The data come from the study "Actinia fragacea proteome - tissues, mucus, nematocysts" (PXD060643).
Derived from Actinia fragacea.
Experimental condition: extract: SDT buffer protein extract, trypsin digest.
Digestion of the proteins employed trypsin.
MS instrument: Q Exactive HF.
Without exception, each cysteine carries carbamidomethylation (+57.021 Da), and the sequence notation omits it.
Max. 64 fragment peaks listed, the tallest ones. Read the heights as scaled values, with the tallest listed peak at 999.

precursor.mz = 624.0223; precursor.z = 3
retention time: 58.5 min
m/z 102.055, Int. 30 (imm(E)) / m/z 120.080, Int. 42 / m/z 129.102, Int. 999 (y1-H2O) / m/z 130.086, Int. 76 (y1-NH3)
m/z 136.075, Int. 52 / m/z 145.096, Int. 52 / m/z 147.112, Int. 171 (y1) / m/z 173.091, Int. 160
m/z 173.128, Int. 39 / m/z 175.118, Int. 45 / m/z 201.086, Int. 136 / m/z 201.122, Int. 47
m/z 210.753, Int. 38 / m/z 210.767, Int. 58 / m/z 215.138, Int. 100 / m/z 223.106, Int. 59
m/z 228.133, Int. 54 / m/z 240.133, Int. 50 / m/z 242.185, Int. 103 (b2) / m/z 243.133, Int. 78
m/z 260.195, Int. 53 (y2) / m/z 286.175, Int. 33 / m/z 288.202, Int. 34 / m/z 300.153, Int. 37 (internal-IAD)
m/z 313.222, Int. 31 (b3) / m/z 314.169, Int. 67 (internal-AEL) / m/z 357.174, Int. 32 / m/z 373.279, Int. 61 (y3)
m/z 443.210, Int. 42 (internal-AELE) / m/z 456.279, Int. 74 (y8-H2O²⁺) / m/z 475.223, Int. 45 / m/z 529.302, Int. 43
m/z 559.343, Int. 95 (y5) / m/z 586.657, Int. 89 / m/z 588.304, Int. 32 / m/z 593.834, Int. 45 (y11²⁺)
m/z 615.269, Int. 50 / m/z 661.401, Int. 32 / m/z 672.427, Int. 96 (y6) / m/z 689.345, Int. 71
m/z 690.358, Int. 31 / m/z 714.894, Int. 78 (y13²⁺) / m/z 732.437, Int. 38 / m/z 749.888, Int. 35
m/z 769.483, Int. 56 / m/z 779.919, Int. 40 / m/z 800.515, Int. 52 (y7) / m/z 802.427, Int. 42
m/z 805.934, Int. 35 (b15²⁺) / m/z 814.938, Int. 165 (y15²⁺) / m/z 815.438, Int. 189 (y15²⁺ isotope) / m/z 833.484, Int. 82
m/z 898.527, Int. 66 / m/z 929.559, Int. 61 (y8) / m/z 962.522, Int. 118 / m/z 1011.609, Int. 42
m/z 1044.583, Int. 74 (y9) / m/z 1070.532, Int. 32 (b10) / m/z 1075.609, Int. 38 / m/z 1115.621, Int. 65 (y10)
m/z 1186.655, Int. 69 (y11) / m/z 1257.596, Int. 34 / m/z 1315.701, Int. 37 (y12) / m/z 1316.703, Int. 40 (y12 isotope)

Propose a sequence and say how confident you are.
LKAELEAADEKIADLLK [almost certain]

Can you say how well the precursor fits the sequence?
Computed m/z 624.0226, giving -0.4 ppm error.

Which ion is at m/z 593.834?
For m/z 593.834, the assignment is y11²⁺: the last 11 residues (AADEKIADLLK), charge 2+.

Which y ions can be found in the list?
y1, y2, y3, y5, y6, y7, y8, y9, y10, y11, y12, y13 and y15.